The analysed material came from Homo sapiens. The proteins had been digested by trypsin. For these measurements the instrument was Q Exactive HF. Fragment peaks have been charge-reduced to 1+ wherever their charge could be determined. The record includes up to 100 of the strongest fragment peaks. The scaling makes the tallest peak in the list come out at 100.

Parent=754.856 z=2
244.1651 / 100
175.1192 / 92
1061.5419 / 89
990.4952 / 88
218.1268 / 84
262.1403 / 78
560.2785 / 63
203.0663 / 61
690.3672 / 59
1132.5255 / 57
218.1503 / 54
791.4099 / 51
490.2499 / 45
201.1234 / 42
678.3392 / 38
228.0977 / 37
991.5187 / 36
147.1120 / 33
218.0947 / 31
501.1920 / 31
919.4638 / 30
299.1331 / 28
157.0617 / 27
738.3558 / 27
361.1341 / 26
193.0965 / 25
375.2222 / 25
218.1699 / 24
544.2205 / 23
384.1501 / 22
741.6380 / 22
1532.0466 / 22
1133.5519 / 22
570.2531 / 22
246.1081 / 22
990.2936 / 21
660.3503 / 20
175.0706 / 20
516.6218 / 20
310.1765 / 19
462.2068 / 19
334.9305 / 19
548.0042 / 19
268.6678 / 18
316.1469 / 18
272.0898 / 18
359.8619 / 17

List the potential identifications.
{"SDSGTAAQTSLDIDK": "secure, 99%"}

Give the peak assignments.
{"y1": 147.1120, "a2": 175.0706, "b2": 203.0663, "internal-SGT-H2O": 228.0977, "internal-SGT": 246.1081, "y2": 262.1403, "b3-H2O": 272.0898, "internal-SLD": 316.1469, "internal-DSGT": 361.1341, "y3": 375.2222, "y4": 490.2499, "b6-H2O": 501.1920, "y6": 690.3672, "y7": 791.4099, "y8": 919.4638, "y9": 990.4952, "y10": 1061.5419}

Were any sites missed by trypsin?
Missed cleavages: none.

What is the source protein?
BRCA1-A complex subunit RAP80 (UIMC1, Q96RL1), residues 545 to 559.